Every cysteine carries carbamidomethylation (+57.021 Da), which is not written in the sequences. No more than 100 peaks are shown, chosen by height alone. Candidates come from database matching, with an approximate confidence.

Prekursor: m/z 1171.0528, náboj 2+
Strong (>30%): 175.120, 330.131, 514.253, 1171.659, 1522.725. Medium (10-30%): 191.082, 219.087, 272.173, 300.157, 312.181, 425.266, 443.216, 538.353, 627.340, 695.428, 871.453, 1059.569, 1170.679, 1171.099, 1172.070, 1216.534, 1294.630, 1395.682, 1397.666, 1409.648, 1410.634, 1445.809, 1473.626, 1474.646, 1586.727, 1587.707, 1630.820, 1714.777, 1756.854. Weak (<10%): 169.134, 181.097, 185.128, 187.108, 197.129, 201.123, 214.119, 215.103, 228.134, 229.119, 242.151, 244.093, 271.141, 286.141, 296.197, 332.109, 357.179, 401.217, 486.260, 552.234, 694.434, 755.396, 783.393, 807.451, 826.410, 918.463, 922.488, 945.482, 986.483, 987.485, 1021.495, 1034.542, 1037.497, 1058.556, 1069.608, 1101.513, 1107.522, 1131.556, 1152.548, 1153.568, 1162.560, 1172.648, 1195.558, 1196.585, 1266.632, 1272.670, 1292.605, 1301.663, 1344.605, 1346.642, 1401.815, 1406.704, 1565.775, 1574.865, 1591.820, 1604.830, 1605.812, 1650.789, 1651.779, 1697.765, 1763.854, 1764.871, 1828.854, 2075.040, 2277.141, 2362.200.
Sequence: DVDLALQLEQDDDAM(ox)DLLHR
Probability: 99%
Also possible: none in contention
Matched intensity: 39%; Backbone bonds with an ion: 16 of 19; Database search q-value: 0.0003; From protein: Phosphate-specific transport system accessory protein PhoU (SRIMR7_16395, A0ABY3Z0C0); Residues: 143-162; Neutral mass: 2340.091 Da
Identified fragments: 175.12 -> y1, 187.11 -> a2, 215.10 -> b2, 300.16 -> internal-DLA, 312.18 -> y2, 330.13 -> b3, 425.27 -> y3, 443.22 -> b4, 486.26 -> a5, 514.25 -> b5, 538.35 -> y4, 627.34 -> b6, 755.40 -> b7, 783.39 -> y6-NH3, 807.45 -> y7-CH4SO, 871.45 -> y7, 986.48 -> y8, 987.49 -> y8 13C, 1101.51 -> y9, 1162.56 -> prec-NH3^2, 1216.53 -> y10, 1344.61 -> y11, 1473.63 -> y12, 1522.73 -> y13-CH4SO, 1586.73 -> y13, 1650.79 -> y14-CH4SO, 1651.78 -> y14-CH4SO 13C, 1697.77 -> y14-NH3, 1714.78 -> y14

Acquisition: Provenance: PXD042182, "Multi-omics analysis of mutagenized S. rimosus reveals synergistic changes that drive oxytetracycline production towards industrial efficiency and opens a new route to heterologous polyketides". This sample is of Streptomyces rimosus subsp. rimosus origin. Conditions of this sample: material: cells. Enzyme used for proteolysis: trypsin. The instrument was Q Exactive HF. The peak lists were processed by MaxQuant, which moves fragments of known charge to their 1+ m/z.